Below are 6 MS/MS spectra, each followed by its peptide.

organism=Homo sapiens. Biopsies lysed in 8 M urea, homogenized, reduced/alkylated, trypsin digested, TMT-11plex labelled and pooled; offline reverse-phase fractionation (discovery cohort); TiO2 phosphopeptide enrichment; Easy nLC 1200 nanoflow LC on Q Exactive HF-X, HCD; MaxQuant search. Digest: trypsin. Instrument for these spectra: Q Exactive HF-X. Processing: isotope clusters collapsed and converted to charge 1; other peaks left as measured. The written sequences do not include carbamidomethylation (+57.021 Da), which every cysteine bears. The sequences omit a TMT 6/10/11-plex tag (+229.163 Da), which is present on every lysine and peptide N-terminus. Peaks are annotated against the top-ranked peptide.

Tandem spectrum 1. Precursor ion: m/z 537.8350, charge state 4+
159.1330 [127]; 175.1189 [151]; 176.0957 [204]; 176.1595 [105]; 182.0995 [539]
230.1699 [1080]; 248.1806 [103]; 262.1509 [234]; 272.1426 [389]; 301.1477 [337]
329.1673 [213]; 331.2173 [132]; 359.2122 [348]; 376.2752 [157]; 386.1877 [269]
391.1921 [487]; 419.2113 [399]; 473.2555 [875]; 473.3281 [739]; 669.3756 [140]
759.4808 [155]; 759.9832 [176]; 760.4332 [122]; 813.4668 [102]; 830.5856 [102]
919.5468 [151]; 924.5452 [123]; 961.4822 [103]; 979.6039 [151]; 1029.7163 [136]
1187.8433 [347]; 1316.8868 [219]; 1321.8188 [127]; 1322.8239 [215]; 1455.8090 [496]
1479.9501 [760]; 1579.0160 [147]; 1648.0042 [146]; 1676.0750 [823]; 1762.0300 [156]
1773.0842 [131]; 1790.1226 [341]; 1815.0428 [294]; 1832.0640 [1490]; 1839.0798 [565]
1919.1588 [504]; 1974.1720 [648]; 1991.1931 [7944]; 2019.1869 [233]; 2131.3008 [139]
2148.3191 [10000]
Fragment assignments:
y1 376.2752
y2 473.3281
y3 830.5856
y4 1187.8433
y5 1316.8868
y6 1479.9501
y7 1579.0160
y8 1676.0750
y9 1790.1226
b1 359.2122
b2 473.2555
b4 669.3756
b6 961.4822
a1 331.2173
p 2148.3191
whole tag 230.1699
Possible sequences: {"ENPVYEKKPK": "99%"}
Mass error: -0.8 ppm
Intensity explained: 48%
Bonds covered: 9 of 9
Protein match: Large ribosomal subunit protein uL18 (RPL5, P46777)

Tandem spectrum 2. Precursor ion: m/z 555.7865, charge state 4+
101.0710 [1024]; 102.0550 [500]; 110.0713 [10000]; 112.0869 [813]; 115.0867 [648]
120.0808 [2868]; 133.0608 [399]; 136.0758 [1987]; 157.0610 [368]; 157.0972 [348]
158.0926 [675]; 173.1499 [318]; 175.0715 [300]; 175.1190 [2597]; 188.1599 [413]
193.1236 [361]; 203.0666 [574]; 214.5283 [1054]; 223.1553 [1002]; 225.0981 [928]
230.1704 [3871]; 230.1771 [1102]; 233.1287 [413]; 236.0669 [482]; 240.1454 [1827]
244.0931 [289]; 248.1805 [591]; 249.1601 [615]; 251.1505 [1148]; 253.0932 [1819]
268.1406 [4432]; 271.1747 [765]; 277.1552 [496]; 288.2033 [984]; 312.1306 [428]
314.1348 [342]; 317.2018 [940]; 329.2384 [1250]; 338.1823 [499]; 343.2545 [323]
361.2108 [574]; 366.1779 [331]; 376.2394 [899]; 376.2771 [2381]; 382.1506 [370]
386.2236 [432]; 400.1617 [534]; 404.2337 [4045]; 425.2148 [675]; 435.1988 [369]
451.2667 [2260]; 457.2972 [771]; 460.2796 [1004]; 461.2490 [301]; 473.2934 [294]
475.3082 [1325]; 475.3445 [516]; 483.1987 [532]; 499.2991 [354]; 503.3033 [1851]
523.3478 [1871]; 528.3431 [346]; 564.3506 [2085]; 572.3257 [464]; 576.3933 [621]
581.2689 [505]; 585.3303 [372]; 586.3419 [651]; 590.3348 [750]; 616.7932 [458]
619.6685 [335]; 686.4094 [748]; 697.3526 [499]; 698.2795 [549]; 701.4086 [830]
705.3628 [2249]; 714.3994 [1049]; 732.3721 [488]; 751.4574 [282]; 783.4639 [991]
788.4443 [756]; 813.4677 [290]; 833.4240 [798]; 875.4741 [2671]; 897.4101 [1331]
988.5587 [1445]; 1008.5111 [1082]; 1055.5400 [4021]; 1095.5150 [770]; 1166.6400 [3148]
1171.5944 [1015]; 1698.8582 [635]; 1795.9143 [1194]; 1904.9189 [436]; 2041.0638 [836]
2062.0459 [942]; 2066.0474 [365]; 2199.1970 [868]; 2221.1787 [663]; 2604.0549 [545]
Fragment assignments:
y1 175.1190
y2 288.2033
y3 451.2667
y4 564.3506
y5 701.4086
y6 788.4443
y7 875.4741
y8 988.5587
b1 317.2018
b2 404.2337
b3 503.3033
b4 590.3348
b5 705.3628
b6 833.4240
b8 1095.5150
b9++ 616.7932
y1-NH3 158.0926
y2-NH3 271.1747
b2-H2O 386.2236
b4-H2O 572.3257
a2 376.2394
a3 475.3082
SS-H2O internal 157.0610
SS internal 175.0715
SD internal 203.0666
HL-CO internal 223.1553
SH internal 225.0981
DQ internal 244.0931
LY-CO internal 249.1601
HL internal 251.1505
DH internal 253.0932
LY internal 277.1552
SSH internal 312.1306
HLS internal 338.1823
DHL internal 366.1779
FDH internal 400.1617
HLSS internal 425.2148
imm. Q 101.0710
imm. H 110.0713
imm. R-NH3 112.0869
imm. F 120.0808
imm. Y 136.0758
whole tag 230.1704
Possible sequences: {"SSVSDQFDHLSSHLYLR": "99%"}
Mass error: -0.2 ppm
Intensity explained: 55%
Bonds covered: 15 of 16
Protein match: Spatacsin (SPG11, Q96JI7)

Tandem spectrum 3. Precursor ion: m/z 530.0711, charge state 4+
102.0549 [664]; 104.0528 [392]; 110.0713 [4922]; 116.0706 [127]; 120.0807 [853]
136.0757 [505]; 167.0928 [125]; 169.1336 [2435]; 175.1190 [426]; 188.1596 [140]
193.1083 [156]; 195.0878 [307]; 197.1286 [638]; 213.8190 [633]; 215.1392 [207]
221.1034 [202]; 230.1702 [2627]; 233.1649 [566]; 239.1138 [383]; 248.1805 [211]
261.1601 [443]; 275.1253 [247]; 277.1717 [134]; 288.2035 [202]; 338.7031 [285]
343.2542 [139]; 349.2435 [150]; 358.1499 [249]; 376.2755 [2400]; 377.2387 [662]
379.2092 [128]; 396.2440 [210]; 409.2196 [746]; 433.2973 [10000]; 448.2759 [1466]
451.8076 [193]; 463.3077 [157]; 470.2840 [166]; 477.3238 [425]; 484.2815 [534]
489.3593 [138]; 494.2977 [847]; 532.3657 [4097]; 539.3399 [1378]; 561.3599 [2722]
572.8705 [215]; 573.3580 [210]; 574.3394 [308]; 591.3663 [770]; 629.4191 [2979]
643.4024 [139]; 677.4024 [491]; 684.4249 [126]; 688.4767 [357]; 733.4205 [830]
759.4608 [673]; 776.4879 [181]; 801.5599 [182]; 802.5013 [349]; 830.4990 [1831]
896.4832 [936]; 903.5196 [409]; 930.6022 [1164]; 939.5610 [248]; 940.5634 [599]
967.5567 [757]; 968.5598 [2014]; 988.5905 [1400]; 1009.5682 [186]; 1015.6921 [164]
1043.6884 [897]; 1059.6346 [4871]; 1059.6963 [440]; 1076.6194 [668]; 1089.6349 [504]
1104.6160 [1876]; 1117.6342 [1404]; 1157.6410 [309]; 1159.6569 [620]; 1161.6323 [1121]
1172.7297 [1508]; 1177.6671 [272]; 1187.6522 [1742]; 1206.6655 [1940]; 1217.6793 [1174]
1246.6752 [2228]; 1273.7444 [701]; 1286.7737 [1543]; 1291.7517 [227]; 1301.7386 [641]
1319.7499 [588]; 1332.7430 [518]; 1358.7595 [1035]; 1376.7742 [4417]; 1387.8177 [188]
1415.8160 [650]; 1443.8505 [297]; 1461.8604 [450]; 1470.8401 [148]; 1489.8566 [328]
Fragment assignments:
y1 376.2755
y2 433.2973
y3 532.3657
y4 629.4191
b1 377.2387
b2 448.2759
b3 561.3599
b5 759.4608
b6 830.4990
b7 967.5567
b7++ 484.2815
b8 1104.6160
b9-H2O 1187.6522
b12-H2O 1470.8401
a1 349.2435
a6 802.5013
a7 939.5610
a8 1076.6194
HTLG internal 409.2196
imm. H 110.0713
imm. F 120.0807
whole tag 230.1702
Possible sequences: {"FALPTAHHTLGLPVGK": "99%"}
Mass error: -0.5 ppm
Intensity explained: 44%
Bonds covered: 11 of 15
Protein match: NADH-cytochrome b5 reductase 1 (CYB5R1, Q9UHQ9)

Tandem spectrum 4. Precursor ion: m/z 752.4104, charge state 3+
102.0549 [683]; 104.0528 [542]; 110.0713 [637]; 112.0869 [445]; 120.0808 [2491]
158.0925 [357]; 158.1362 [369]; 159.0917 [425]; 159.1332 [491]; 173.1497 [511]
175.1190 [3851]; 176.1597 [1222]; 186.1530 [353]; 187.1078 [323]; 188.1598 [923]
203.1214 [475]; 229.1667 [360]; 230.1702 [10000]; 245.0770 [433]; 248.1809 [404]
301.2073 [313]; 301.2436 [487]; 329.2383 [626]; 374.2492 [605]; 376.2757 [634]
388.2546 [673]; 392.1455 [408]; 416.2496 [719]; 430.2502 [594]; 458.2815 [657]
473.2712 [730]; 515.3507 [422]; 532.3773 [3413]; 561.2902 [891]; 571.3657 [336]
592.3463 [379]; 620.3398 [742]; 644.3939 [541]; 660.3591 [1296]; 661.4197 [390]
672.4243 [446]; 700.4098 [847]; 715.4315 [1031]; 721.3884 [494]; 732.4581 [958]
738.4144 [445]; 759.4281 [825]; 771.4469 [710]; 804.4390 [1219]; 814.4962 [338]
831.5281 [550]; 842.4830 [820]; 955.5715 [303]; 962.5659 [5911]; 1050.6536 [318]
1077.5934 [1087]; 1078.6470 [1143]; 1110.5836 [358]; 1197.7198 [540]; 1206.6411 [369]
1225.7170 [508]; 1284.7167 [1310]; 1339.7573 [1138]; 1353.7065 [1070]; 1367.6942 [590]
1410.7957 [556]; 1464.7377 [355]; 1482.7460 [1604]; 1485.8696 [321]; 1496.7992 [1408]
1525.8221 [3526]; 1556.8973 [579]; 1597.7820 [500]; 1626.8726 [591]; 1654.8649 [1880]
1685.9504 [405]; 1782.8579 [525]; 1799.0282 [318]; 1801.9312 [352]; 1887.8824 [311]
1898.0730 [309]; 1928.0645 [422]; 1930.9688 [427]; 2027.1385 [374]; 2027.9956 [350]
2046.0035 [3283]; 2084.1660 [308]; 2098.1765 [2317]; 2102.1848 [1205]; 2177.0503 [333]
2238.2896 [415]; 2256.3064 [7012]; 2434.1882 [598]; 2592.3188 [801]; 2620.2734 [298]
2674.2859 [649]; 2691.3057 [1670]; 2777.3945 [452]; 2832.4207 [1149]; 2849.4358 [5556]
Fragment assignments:
y1 175.1190
y3 661.4197
y8 1284.7167
y10 1496.7992
b1 301.2073
b2 430.2502
b3 561.2902
b4 660.3591
b5 759.4281
y1-NH3 158.0925
y3-NH3 644.3939
imm. E 102.0549
imm. M 104.0528
imm. R-NH3 112.0869
imm. F 120.0808
whole tag 230.1702
Possible sequences: {"AEMVVPDFSELFKER": "85%", "AEMVVPDFSELFEKR": "5%"}
Mass error: +0.9 ppm
Intensity explained: 25%
Bonds covered: 8 of 14
Protein match: Endoplasmic reticulum transmembrane helix translocase (ATP13A1, Q9HD20)

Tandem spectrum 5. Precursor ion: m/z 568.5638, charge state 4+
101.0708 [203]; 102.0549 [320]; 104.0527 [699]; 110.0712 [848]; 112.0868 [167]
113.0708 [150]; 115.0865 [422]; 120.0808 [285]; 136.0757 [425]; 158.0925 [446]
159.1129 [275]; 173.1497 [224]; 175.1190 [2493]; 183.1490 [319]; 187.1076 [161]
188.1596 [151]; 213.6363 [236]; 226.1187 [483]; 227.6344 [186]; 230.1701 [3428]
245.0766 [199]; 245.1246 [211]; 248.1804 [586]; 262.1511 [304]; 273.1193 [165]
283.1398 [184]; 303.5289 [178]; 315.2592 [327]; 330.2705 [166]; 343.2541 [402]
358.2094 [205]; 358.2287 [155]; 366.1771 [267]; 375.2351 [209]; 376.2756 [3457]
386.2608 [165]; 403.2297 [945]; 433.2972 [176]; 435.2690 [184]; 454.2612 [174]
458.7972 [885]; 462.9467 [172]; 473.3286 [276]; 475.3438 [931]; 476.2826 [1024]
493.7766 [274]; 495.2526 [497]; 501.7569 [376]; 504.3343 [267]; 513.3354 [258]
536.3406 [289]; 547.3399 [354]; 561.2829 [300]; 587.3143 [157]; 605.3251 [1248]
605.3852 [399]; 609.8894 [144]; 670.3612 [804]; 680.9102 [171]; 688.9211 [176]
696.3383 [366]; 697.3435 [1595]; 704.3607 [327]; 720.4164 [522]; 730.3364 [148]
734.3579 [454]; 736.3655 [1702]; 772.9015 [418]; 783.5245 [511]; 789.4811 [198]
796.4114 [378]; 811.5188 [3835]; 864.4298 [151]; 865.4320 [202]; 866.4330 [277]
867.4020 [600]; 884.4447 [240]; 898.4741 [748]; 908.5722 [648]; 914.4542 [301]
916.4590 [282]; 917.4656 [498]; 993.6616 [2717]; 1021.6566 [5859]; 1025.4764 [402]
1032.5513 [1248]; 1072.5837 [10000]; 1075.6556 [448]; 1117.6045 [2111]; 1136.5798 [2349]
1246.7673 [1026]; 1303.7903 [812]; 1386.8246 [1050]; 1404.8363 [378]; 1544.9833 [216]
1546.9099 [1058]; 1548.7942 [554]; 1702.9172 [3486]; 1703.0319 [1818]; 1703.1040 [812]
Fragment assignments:
y1 175.1190
y2 262.1511
y3 375.2351
y4 476.2826
y5 605.3251
y6 736.3655
y7 867.4020
y9 1025.4764
b2 454.2612
b2++ 227.6344
b3 811.5188
b4 908.5722
b4+++ 303.5289
b5 1021.6566
b7 1246.7673
b8 1303.7903
b8+++ 435.2690
b9 1404.8363
y1-NH3 158.0925
y2-NH3 245.1246
y3-NH3 358.2094
y5-H2O 587.3143
b9-H2O 1386.8246
a3 783.5245
a5 993.6616
PQG internal 283.1398
imm. Q 101.0708
imm. E 102.0549
imm. M 104.0527
imm. H 110.0712
imm. R-NH3 112.0868
whole tag 230.1701
Possible sequences: {"SHKPLPQGTMMETLSR": "99%"}
Mass error: -0.9 ppm
Intensity explained: 40%
Bonds covered: 13 of 15
Protein match: 4-galactosyl-N-acetylglucosaminide 3-alpha-L-fucosyltransferase FUT6 (FUT6, P51993)

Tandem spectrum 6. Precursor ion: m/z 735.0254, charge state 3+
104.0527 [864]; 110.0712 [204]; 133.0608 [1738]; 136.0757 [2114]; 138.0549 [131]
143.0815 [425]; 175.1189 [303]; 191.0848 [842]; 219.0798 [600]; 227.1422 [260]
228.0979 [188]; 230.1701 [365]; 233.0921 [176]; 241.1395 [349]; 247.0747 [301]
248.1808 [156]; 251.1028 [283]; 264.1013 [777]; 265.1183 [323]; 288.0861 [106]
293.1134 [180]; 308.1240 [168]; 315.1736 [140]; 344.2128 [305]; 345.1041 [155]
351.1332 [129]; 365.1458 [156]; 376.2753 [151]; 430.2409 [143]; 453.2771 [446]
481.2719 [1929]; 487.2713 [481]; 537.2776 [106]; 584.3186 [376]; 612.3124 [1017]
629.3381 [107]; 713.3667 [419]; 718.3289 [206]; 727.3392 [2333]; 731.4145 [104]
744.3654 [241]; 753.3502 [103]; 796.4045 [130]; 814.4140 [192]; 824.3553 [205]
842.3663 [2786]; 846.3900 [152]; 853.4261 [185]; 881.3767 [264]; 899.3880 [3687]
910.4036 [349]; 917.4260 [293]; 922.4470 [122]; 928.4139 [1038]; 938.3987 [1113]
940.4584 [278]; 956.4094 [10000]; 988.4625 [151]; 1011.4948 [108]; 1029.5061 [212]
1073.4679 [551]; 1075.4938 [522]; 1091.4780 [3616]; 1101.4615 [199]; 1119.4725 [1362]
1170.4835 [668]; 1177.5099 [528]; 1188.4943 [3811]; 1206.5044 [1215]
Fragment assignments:
y1 175.1189
y4 430.2409
y6 718.3289
y7 846.3900
y8 917.4260
y9 988.4625
y10 1075.4938
b3 487.2713
b4 584.3186
b5 713.3667
b6 814.4140
b9 1029.5061
b6-H2O 796.4045
b7-H2O 853.4261
b8-H2O 940.4584
b9-H2O 1011.4948
whole tag 230.1701
Possible sequences: {"GAEPETGSAVSAAQCQGPTR": "90%"}
Mass error: +0.3 ppm
Intensity explained: 8%
Bonds covered: 12 of 19
Protein match: Isoform 2 of Translation initiation factor eIF2B subunit delta (EIF2B4, Q9UI10-2)